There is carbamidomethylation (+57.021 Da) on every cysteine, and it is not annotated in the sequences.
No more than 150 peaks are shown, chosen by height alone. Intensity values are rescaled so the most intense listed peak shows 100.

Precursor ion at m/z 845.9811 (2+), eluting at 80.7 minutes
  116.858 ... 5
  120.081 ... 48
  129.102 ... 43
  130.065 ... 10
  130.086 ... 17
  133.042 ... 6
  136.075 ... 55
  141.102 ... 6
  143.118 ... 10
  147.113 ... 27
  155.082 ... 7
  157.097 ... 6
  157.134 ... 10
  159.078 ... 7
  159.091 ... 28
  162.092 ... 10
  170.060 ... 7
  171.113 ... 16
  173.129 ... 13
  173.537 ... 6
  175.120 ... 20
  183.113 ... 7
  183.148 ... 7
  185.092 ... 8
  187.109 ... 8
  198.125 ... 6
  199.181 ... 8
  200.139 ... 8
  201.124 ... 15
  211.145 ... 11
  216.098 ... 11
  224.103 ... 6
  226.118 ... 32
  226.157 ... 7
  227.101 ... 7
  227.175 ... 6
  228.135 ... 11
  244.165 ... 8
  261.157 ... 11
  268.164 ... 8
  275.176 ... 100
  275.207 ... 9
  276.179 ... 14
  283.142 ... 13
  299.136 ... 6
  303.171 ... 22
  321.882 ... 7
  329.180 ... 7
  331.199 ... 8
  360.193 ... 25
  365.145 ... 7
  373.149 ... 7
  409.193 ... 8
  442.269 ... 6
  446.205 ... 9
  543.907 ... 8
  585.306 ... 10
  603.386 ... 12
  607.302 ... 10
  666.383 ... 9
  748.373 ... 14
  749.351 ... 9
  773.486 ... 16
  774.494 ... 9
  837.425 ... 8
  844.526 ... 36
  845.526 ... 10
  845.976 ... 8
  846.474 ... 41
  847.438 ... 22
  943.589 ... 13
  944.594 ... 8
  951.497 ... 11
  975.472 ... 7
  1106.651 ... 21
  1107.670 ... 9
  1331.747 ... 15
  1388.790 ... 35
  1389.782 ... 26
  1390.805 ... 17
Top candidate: (+26.02)-YLGPQYVAGITNLKK - good, 85%
Theoretical neutral mass: 1689.9454 Da
Precursor error: +1.3 ppm
Cleavages seen: 8 of 14
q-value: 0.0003
Organism: Homo sapiens
Observed mass: 1689.948 Da
Residues the ladder does not order: Y1-L2, P4-Q5, V7-A8, G9-I10, T11-L13
Peak identities: 129.102 [y1-H2O] | 130.086 [y1-NH3] | 136.075 [imm. Y] | 143.118 [internal LG-CO] | 147.113 [y1] | 155.082 [internal GP] | 162.092 [a1] | 171.113 [internal LG] | 198.125 [internal PQ-CO] | 200.139 [internal NL-CO] | 216.098 [internal TN] | 226.118 [internal PQ] | 228.135 [internal NL] | 268.164 [internal LGP] | 275.176 [a2] | 275.207 [y2] | 276.179 [a2 13C] | 283.142 [internal GPQ] | 303.171 [b2] | 329.180 [internal ITN] | 360.193 [b3] | 442.269 [internal ITNL] | 446.205 [internal GPQY] | 585.306 [b5] | 603.386 [y5] | 666.383 [y12²⁺] | 748.373 [b6] | 773.486 [y7] | 774.494 [y7 13C] | 845.976 [precursor²⁺] | 943.589 [y9] | 944.594 [y9 13C] | 1106.651 [y10] | 1331.747 [y12] | 1388.790 [y13] | 1389.782 [y13 13C]

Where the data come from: The sample was taken from Homo sapiens. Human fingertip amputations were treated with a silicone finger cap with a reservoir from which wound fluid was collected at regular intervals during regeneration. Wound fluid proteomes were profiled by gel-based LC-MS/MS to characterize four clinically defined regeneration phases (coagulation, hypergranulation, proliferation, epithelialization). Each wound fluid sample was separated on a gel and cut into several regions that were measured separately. Experimental condition: material: wound fluid; clinical group: fingertip amputation wound; treatment: silicone finger cap. The digesting enzyme was trypsin. The experiment used Q Exactive HF as its mass spectrometer.